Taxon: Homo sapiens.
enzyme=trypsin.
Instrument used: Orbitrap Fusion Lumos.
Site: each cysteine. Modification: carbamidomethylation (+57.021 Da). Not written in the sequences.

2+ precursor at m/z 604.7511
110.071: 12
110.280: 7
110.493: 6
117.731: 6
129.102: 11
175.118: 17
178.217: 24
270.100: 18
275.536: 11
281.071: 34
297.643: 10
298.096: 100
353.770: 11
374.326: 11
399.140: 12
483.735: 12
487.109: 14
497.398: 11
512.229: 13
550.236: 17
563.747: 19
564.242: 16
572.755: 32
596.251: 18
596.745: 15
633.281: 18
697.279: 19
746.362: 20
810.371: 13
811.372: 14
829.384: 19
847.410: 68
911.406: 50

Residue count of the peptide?
Its length is 9 residues.

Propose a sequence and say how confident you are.
CHTIM(ox)NCTR (near certain)

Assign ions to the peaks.
110.07 immonium H
175.12 y1
270.10 a2
298.10 b2
399.14 b3
512.23 b4
550.24 y4
572.76 prec-CH4SO++
633.28 y5-CH4SO
697.28 y5
746.36 y6-CH4SO
810.37 y6
847.41 y7-CH4SO
911.41 y7

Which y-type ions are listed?
y1, y4, y5, y6 and y7.